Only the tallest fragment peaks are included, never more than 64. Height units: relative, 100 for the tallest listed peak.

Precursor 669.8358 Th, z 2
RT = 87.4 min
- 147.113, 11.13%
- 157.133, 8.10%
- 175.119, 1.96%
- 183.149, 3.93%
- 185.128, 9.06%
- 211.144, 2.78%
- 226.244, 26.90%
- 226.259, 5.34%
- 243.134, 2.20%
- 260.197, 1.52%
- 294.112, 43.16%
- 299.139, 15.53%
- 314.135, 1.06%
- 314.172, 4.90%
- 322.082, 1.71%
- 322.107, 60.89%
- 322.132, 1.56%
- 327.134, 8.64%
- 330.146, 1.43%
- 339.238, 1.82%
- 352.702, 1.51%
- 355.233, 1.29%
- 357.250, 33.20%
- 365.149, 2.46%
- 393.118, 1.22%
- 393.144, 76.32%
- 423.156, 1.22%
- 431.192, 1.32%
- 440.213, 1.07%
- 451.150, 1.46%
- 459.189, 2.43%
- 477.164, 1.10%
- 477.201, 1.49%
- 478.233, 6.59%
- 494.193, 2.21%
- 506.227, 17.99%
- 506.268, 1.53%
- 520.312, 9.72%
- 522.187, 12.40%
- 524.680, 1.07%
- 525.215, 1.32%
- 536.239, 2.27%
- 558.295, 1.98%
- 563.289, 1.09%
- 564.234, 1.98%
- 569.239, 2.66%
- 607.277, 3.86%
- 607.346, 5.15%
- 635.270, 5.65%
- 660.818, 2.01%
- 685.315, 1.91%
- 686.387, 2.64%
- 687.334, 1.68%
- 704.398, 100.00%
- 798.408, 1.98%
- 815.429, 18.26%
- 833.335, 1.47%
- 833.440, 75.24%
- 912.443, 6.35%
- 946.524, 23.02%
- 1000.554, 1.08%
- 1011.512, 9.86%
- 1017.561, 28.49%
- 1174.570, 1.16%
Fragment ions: y1 +K at 147.113, y2 +I at 260.197, y3 +P at 357.250, y4 +Y at 520.312, y5 +S at 607.346, y6 +P at 704.398, y6^2 at 352.702, y7 +E at 833.440, y8 +I at 946.524, y9 +A at 1017.561, b3 +C[Trioxidation]GI at 322.107, b4 +A at 393.144, b5 +I at 506.227, b6 +E at 635.270, y3-H2O at 339.238, y6-H2O at 686.387, y7-H2O at 815.429, a3 at 294.112, a4 at 365.149, a5 at 478.233, a6 at 607.277, IA-CO internal at 157.133, PI-CO internal at 183.149, IA internal at 185.128, PI internal at 211.144, IE internal at 243.134, EPS internal at 314.135, AIE internal at 314.172, GIAI internal at 355.233, EPSY internal at 477.201, PSYPI internal at 558.295
Interpretation: C[Trioxidation]GIAIEPSYPIK - likely, 80%

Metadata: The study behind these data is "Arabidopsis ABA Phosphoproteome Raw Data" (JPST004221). organism=Arabidopsis thaliana. Sample conditions: strain: Col-0; genotype: wild type; material: root; treatment: abscisic acid (ABA); dose: 50 µM; time: 0 min; extract: phosphopeptide enrichment (HAMMOC). Enzyme used for proteolysis: trypsin. The measurements used Q Exactive as the mass spectrometer and HCD for fragmentation.